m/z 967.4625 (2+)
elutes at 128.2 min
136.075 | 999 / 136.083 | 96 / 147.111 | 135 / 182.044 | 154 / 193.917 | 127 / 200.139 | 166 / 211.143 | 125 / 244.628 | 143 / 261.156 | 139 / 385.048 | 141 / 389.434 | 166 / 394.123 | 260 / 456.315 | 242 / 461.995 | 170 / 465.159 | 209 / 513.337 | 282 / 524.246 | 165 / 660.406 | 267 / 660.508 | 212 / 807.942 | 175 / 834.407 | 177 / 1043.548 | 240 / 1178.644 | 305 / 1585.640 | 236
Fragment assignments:
- Y immonium, 136.075
- y1, 147.111
- int PL, 211.143
- int IF, 261.156
- b3, 394.123
- y4, 456.315
- b4, 465.159
- y5, 513.337
- y6, 660.406
- y10, 1178.644
Plausible peptides:
* YDDAYQYQNIFGPLVK, 0.90
Mods: none | Formula: C91H128N20O27 | Mass error: -7.9 ppm | Intensity explained: 56% | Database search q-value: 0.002 | Precursor neutral mass: 1932.910 Da

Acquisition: organism=Mytilus edulis. Recorded for this sample: material: digestive gland mitochondria; extract: phosphoprotein enrichment; treatment: normoxic control. Digestion of the proteins employed trypsin. Instrument: Q Exactive.